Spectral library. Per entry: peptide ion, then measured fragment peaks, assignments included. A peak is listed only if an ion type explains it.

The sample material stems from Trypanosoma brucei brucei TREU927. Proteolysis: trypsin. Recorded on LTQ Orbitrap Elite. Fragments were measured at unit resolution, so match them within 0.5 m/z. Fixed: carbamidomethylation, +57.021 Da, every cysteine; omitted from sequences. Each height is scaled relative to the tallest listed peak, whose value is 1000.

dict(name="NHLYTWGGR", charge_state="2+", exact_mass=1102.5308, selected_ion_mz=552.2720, msms=[(235.18, 375, "b2-NH3"), (252.07, 820, "b2"), (289.34, 94, "y3"), (348.15, 222, "b3-NH3"), (365.28, 512, "b3"), (366.25, 67, "b3 M+1"), (475.39, 134, "y4"), (495.51, 224, "y8^2"), (528.36, 132, "b4"), (576.39, 192, "y5"), (577.47, 84, "y5 M+1"), (739.50, 1000, "y6"), (740.39, 433, "y6 M+1"), (852.55, 779, "y7"), (853.55, 240, "y7 M+1")])
Confidence: 0.99

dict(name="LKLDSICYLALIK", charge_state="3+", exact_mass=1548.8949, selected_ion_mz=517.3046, msms=[(242.22, 119, "b2"), (260.21, 83, "y2"), (326.88, 86, "b6-H2O^2"), (335.82, 196, "b6^2"), (360.70, 103, "y6^2"), (373.32, 163, "y3"), (415.95, 551, "b7^2"), (440.87, 1000, "y7^2"), (444.41, 365, "y4"), (445.33, 74, "y4 M+1"), (470.25, 107, "b4"), (497.34, 278, "y8^2 or b8^2"), (540.43, 82, "y5-NH3 or b5-NH3"), (553.95, 113, "b9^2"), (557.36, 437, "b5 or y5"), (589.38, 125, "b10^2 or y10-H2O^2"), (646.17, 153, "b11^2 or y11-H2O^2"), (652.48, 76, "b6-H2O"), (655.08, 225, "y11^2"), (670.45, 376, "b6"), (671.40, 146, "b6 M+1"), (720.52, 854, "y6"), (721.47, 213, "y6 M+1"), (830.51, 114, "b7"), (880.54, 391, "y7"), (881.65, 119, "y7 M+1")])
Confidence: 0.99

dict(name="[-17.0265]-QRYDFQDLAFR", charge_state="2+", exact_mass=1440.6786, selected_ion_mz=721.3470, msms=[(268.24, 90, "b2"), (322.18, 47, "y2"), (376.23, 32, "y3-NH3"), (393.28, 78, "y3"), (414.24, 24, "b3-NH3"), (431.34, 21, "b3"), (489.37, 48, "y4-NH3"), (506.33, 1000, "y4"), (507.34, 200, "y4 M+1"), (529.34, 40, "b4-NH3"), (546.31, 642, "b4"), (547.29, 127, "b4 M+1"), (621.42, 87, "y5"), (676.42, 26, "b5-NH3"), (693.40, 53, "b5"), (712.20, 119, "parent-H2O^2"), (749.50, 67, "y6"), (750.55, 30, "y6 M+1"), (821.49, 55, "b6"), (896.57, 510, "y7"), (897.58, 218, "y7 M+1"), (936.47, 875, "b7"), (937.47, 321, "b7 M+1"), (1011.55, 56, "y8"), (1049.60, 59, "b8"), (1120.68, 109, "b9"), (1121.66, 57, "b9 M+1"), (1174.67, 93, "y9"), (1175.64, 49, "y9 M+1"), (1267.71, 82, "b10"), (1268.77, 40, "b10 M+1")])
Confidence: 0.99

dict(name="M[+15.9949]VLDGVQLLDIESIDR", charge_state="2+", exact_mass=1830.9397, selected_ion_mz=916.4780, msms=[(290.17, 69, "y2"), (360.29, 170, "b3"), (403.31, 52, "y3"), (475.21, 113, "b4"), (490.34, 420, "y4"), (491.35, 67, "y4 M+1"), (532.35, 60, "b5"), (601.36, 164, "y5-H2O or y10^2"), (603.47, 93, "a6"), (619.39, 493, "y5"), (620.39, 70, "y5 M+1"), (631.43, 224, "b6"), (732.52, 264, "y6"), (733.50, 109, "y6 M+1"), (759.54, 205, "b7"), (760.52, 69, "b7 M+1"), (793.81, 97, "y14^2"), (847.49, 1000, "y7"), (848.47, 257, "y7 M+1"), (854.54, 64, "b8-H2O"), (872.51, 348, "b8"), (873.49, 109, "b8 M+1"), (960.59, 656, "y8"), (961.68, 221, "y8 M+1"), (967.63, 147, "b9-H2O"), (985.59, 312, "b9"), (986.77, 119, "b9 M+1"), (1073.73, 494, "y9"), (1074.67, 260, "y9 M+1"), (1100.75, 156, "b10"), (1101.76, 112, "b10 M+1"), (1184.77, 162, "y10-NH3"), (1185.82, 130, "y10-NH3 M+1"), (1201.73, 663, "y10"), (1202.70, 483, "y10 M+1"), (1213.84, 226, "b11"), (1214.83, 128, "b11 M+1"), (1300.91, 104, "y11"), (1301.84, 78, "y11 M+1"), (1342.75, 185, "b12"), (1357.88, 282, "y12"), (1358.93, 229, "y12 M+1"), (1472.91, 323, "y13"), (1473.96, 135, "y13 M+1"), (1586.03, 127, "y14"), (1587.01, 110, "y14 M+1")])
Confidence: 0.99